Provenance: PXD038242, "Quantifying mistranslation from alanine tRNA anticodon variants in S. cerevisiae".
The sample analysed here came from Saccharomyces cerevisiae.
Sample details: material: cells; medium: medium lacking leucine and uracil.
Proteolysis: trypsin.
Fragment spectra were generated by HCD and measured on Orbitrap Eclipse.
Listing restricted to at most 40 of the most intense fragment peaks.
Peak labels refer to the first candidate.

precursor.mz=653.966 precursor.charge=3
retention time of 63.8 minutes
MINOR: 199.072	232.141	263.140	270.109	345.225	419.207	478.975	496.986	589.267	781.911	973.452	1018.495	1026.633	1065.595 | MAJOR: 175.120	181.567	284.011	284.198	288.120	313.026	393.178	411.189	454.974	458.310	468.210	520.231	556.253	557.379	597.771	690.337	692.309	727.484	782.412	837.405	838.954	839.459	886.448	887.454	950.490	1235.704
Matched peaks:
- 175.120: y1
- 520.231: y4
- 690.337: y5
- 837.405: y6
- 419.207: y6^2
- 950.490: y7
Rank 1: LDFSDESSEIFK[Acetyl]NC[Carbamidomethyl]AR (strong, 90%)
Modifications: acetylation on K12 and carbamidomethylation on C14; Monoisotopic mass: 1958.8680 Da; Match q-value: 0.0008; From protein: U3 small nucleolar RNA-associated protein 20 (UTP20, P35194); Species: Saccharomyces cerevisiae; Stretches of unproven order: L1-E9, N13-A15